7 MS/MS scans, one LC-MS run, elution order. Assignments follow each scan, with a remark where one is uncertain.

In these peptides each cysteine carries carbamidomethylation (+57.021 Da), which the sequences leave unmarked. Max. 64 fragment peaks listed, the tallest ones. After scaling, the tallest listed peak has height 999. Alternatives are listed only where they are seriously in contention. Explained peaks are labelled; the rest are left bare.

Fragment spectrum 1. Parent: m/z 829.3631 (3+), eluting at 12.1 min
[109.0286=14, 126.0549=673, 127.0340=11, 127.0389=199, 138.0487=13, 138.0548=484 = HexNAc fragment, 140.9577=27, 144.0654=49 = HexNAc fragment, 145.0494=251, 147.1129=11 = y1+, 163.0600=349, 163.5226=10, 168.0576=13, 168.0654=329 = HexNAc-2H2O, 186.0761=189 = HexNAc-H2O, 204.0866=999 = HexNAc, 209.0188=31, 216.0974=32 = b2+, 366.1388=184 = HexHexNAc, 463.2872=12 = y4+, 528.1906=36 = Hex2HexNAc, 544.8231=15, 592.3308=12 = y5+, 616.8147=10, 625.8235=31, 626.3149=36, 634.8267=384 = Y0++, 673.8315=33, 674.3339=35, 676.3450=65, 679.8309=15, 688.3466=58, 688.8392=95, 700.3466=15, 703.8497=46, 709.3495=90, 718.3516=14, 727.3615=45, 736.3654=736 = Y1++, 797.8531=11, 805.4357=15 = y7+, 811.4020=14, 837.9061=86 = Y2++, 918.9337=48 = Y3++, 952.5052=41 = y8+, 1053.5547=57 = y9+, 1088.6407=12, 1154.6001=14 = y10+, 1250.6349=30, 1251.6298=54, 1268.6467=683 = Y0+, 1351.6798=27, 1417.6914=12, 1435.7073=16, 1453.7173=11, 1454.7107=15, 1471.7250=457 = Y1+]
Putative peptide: N(HexNAc2Hex5)TTFNVESTKK via the M+1 peak
Probability correct: 0.90
Other contenders: none found

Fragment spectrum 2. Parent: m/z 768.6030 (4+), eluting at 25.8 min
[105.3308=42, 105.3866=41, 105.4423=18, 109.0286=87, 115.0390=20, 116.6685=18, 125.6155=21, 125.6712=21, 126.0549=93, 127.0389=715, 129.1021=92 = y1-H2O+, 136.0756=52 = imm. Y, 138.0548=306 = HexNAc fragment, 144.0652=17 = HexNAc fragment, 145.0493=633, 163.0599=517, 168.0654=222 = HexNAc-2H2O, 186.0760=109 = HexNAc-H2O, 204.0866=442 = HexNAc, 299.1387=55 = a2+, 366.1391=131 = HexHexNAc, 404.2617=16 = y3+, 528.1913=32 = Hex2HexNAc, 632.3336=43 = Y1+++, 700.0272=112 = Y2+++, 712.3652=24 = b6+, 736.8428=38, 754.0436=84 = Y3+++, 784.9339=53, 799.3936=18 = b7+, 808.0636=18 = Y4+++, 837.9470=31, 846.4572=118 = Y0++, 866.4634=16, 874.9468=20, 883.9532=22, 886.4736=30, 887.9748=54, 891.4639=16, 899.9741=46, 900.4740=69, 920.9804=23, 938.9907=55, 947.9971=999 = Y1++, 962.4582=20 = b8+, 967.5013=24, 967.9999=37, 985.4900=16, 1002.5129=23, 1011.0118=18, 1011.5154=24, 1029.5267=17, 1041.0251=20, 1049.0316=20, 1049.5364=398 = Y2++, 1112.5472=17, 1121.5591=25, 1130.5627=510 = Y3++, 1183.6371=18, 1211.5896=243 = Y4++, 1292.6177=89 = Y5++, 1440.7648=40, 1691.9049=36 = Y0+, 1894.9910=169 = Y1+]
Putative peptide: YYKGSLSYLN(HexNAc2Hex6)VTRK via the M+1 peak
Probability correct: 0.90
Other contenders: none found

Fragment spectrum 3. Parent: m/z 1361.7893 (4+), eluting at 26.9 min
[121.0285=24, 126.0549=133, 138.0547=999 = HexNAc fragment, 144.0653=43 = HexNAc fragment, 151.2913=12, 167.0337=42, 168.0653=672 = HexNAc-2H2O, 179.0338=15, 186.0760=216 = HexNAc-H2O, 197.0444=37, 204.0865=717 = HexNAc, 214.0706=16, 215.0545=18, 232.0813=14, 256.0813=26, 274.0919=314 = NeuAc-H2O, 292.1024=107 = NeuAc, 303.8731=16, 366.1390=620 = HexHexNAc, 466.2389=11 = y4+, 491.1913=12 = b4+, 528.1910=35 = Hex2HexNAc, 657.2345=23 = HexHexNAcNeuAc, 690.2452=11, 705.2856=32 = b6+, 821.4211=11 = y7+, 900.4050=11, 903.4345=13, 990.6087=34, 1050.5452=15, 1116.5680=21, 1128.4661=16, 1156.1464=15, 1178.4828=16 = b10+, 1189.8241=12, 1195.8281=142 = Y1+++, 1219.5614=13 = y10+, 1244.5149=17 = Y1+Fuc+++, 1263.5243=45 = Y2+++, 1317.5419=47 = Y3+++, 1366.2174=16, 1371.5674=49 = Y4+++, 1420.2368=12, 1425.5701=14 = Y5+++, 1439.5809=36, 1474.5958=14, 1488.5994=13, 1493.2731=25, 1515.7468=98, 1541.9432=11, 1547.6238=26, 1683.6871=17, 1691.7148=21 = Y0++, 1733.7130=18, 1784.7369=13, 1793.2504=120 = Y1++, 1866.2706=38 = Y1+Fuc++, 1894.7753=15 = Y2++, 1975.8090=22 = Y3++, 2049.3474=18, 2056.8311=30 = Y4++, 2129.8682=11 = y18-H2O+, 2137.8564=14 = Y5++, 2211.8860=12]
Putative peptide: SCKDVDECALGTHN(HexNAc4Hex5Fuc1NeuAc1)CSEAETCHNIQGSFR via the M+2 peak
Probability correct: 0.90
Other contenders: none found

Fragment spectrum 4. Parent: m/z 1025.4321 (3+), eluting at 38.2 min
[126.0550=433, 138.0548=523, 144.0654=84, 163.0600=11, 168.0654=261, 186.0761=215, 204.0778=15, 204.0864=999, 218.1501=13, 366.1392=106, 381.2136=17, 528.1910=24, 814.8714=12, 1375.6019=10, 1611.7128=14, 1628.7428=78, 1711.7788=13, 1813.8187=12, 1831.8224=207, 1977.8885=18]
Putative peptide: none found

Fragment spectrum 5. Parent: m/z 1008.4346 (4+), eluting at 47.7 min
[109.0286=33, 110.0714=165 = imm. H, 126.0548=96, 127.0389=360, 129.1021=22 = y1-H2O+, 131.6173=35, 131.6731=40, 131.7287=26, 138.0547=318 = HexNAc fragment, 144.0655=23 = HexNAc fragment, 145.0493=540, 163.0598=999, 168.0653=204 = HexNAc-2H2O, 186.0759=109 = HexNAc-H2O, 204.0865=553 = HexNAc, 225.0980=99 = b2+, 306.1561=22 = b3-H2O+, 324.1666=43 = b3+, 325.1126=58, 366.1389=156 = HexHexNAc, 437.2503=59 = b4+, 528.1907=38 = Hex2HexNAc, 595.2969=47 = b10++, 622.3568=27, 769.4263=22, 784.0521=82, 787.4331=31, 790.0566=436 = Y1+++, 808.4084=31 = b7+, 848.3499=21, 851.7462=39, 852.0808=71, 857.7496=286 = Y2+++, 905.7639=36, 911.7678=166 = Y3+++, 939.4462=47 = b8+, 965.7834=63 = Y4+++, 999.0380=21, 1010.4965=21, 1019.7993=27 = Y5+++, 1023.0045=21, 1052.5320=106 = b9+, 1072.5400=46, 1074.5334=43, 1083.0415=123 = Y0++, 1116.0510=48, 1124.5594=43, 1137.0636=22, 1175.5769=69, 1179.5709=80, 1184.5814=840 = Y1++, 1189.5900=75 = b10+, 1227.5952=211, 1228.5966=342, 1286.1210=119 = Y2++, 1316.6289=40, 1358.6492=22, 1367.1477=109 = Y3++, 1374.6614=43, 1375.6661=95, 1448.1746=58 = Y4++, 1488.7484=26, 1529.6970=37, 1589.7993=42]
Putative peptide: HSVLWNAMIHPLCN(HexNAc2Hex9)MTLK via the M+1 peak
Probability correct: 0.90
Other contenders: none found

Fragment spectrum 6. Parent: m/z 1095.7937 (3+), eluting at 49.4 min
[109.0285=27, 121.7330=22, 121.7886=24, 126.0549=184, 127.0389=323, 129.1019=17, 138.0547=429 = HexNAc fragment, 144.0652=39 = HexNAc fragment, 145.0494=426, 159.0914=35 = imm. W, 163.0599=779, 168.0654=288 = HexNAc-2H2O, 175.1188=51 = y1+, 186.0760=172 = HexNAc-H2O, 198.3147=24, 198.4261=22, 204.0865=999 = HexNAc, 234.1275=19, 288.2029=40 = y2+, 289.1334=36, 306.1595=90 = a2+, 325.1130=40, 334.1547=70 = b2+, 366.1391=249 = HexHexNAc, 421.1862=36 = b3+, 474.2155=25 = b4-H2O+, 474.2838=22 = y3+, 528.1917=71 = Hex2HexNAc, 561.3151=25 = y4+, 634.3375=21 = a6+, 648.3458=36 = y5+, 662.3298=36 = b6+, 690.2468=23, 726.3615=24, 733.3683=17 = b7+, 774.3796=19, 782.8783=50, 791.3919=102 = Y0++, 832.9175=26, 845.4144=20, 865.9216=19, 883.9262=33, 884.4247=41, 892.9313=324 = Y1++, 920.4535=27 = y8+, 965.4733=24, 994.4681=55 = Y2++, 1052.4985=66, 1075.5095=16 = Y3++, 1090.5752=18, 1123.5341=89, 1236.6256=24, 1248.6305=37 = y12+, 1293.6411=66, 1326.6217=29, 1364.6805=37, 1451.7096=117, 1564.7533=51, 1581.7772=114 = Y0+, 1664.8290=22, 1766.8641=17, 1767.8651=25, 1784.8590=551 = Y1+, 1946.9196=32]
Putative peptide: WFSAGLASN(HexNAc2Hex8)SSWLR via the M+1 peak
Probability correct: 0.90
Other contenders: none found

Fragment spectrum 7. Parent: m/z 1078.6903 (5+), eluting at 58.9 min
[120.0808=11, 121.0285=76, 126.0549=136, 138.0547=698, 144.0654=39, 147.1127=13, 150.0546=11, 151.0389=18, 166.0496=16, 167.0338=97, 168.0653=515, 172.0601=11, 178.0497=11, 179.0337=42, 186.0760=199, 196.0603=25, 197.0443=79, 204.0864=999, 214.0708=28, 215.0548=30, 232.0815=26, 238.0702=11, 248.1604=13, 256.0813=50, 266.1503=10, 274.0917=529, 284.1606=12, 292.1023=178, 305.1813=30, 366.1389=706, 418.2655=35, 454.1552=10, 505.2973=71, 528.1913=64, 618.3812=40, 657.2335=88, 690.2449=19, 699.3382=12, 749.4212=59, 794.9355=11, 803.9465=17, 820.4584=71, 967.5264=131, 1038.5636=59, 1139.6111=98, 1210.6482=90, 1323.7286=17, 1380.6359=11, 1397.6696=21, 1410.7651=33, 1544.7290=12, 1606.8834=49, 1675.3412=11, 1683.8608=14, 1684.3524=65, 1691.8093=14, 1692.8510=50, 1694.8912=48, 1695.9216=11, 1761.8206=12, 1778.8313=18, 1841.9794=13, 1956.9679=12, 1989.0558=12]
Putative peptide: no peptide assigned

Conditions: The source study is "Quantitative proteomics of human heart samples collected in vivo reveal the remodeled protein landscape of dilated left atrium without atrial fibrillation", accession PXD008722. The sample was sourced from Homo sapiens. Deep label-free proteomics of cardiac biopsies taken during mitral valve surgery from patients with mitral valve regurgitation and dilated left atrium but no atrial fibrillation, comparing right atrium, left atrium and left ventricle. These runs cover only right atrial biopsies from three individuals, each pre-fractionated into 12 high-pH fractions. The sample: material: right atrium biopsy; clinical group: mitral valve regurgitation; fraction: 6. Protease: trypsin. MS/MS on Q Exactive, fragmentation by HCD.